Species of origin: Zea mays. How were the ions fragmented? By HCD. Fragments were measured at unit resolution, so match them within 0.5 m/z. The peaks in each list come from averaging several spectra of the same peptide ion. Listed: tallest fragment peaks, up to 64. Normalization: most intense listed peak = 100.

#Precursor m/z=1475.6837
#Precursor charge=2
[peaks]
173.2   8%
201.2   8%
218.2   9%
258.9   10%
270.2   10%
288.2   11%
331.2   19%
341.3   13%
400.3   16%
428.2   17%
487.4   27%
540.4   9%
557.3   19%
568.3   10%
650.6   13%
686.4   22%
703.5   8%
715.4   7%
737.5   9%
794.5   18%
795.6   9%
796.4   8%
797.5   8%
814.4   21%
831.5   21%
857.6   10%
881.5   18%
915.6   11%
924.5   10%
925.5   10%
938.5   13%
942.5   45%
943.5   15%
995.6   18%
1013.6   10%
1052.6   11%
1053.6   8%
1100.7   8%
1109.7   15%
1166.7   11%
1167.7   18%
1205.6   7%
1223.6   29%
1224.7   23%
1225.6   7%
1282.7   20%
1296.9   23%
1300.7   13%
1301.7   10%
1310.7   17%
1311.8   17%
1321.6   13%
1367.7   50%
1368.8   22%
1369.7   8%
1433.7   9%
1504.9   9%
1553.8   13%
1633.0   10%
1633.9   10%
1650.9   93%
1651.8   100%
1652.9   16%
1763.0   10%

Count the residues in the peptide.
Peptide length = 31 residues.

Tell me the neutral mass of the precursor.
By the relation M = (m/z − 1.00728) × 2, M is 2949.353 Da.

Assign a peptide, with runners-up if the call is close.
1. SISAPSGWEEQQPWGSGGGGGGSGSYGVIAK - 0.99

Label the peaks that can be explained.
173.2 is a2 | 218.2 is y2 | 270.2 is b3-H2O | 288.2 is b3 | 331.2 is y3 or a4 | 341.3 is b4-H2O | 428.2 is a5 | 487.4 is y5 | 737.5 is y7 | 794.5 is y8 | 795.6 is y8 iso1 | 881.5 is y9 | 915.6 is b9 | 938.5 is y10 | 995.6 is y11 | 1052.6 is y12 | 1053.6 is y12 iso1 | 1109.7 is y13 | 1166.7 is y14 | 1205.6 is y15-H2O | 1223.6 is y15 | 1224.7 is y15 iso1 | 1282.7 is b12-H2O | 1296.9 is y27++ | 1300.7 is b12 | 1301.7 is b12 iso1 | 1310.7 is y16 | 1311.8 is y16 iso1 | 1367.7 is y17 | 1368.8 is y17 iso1 | 1553.8 is y18 | 1650.9 is y19 | 1651.8 is y19 iso1

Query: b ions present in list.
b3, b9 and b12.

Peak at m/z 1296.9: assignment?
The signal at m/z 1296.9 corresponds to y27++, namely the last 27 residues (PSGWEEQQPWGSGGGGGGSGSYGVIAK), charge 2+.

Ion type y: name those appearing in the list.
y2, y5, y7, y8, y9, y10, y11, y12, y13, y14, y15, y16, y17, y18, y19 and y27.